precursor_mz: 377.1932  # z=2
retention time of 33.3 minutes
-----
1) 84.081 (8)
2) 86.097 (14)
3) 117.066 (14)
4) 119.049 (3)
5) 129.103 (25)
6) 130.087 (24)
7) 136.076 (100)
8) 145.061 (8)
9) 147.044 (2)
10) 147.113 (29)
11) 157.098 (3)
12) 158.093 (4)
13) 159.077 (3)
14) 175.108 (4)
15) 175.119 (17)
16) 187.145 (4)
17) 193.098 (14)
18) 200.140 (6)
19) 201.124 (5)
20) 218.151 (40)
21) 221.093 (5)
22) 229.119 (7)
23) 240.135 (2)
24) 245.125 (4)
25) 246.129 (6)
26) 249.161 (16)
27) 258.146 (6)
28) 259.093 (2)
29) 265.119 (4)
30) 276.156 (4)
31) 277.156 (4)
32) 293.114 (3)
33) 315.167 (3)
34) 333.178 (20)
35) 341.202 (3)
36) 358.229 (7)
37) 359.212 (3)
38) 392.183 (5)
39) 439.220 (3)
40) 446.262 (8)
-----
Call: SGYIDAK
Estimated probability: 0.99
Mods: none; Calculated mass: 752.3705 Da; Matched intensity: 81%; From protein: Rubredoxin (bcd, D5RDA0); Residues: 630-636; Protein's organism: Fusobacterium nucleatum; Observed mass: 752.372 Da; Order taken from the database: S1-G2
Ions assigned: Y immonium (136.076), y2+ (218.151), y1+ (147.113), y1-H2O+ (129.103), y1-NH3+ (130.087), y3+ (333.178), internal-YI-CO (249.161), L/I immonium (86.097), a2+ (117.066), internal-GY-CO (193.098), y4+ (446.262), b2+ (145.061), K-NH3 immonium (84.081), internal-ID (229.119), y2-H2O+ (200.140), y2-NH3+ (201.124), internal-GY (221.093), internal-YID (392.183), internal-YI (277.156), y3-H2O+ (315.167)

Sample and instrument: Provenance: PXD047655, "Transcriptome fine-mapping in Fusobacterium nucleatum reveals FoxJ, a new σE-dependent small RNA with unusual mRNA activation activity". The origin of the sample is Fusobacterium nucleatum subsp. nucleatum ATCC 23726. Experimental condition: strain: ATCC 23726; material: cells; genome: NZ_CP028109.1. Cleaved with trypsin. Instrument: Orbitrap Fusion, HCD.